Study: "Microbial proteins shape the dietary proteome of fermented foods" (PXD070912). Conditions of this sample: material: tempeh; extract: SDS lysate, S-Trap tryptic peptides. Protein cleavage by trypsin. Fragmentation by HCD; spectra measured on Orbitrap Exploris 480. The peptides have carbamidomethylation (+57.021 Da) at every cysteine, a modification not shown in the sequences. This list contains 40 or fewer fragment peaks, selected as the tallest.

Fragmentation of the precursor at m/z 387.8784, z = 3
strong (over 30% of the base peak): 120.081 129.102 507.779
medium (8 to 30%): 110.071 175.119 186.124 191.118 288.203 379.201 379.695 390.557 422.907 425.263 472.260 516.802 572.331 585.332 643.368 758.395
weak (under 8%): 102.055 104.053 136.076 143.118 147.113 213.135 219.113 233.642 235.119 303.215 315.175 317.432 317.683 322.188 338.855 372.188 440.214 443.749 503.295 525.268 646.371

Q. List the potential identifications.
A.
1. FAGKDAFHLR | 0.99

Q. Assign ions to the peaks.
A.
120.081	F immonium
507.779	y9++
472.260	y8++
758.395	y6
191.118	a2
175.119	y1
643.368	y5
110.071	H immonium
425.263	y3
186.124	internal GK
572.331	y4
288.203	y2
443.749	y7++
338.855	y9+++
219.113	b2
213.135	y3++
372.188	internal AGKD
322.188	y5++
315.175	y8+++